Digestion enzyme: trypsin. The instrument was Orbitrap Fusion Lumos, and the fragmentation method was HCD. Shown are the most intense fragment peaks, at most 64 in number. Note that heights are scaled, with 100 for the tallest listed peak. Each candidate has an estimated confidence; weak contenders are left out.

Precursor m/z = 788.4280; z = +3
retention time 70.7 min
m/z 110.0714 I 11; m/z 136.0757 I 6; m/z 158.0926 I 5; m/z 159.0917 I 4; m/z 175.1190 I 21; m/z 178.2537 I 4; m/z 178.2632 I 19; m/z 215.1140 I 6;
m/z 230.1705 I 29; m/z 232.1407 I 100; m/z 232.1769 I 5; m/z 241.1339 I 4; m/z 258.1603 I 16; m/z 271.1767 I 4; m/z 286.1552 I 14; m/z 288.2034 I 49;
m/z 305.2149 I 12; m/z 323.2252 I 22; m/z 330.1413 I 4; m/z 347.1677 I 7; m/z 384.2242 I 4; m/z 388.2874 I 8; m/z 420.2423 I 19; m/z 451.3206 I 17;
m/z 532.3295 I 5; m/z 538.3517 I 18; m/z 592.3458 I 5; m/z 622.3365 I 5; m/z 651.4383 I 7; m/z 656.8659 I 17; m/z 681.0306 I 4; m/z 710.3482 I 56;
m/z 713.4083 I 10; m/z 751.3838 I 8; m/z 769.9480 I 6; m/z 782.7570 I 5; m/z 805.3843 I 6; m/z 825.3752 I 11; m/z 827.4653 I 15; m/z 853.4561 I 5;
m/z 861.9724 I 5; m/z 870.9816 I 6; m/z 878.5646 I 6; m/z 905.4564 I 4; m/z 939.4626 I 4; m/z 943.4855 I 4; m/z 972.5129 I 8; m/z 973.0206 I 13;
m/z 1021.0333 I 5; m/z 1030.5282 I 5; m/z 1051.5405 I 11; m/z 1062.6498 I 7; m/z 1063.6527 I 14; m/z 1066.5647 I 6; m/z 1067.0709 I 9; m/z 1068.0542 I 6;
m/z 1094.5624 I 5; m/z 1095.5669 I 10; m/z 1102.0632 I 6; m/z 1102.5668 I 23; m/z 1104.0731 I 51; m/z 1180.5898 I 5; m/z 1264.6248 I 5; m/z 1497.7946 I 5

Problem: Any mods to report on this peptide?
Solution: Yes. Reportable: a TMTpro tag on the N-terminus and a TMTpro tag on K5.

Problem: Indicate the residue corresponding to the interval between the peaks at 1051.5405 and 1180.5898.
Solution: The spacing of 129.0493 matches glutamate (E), whose residue mass is 129.0426.

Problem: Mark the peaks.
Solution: 232.1407 y2, 710.3482 y6, 175.1190 y1, 420.2423 b1, 656.8659 b6++, 827.4653 b9++, 973.0206 y14++ isotope, 305.2149 tag ion, 825.3752 y7, 1051.5405 y9, 713.4083 b7++, 1067.0709 b13++ isotope, 751.3838 b4, 972.5129 y14++, 347.1677 y3, 1066.5647 b13++, 870.9816 b10++, 769.9480 b8++, 136.0757 imm(Y), 215.1140 y2-NH3, 1180.5898 y10, 622.3365 b3, 158.0926 y1-NH3, 592.3458 b5++, 861.9724 b10-H2O++, 782.7570 parent-NH3+++, 330.1413 y3-NH3

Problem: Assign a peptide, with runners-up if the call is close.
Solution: [TMTpro]-DTTEK[TMTpro]ELLDSYIDGR - 99%

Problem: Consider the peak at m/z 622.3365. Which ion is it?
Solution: Peak m/z 622.3365 -> b3: the first 3 residues (DTT), charge 1+.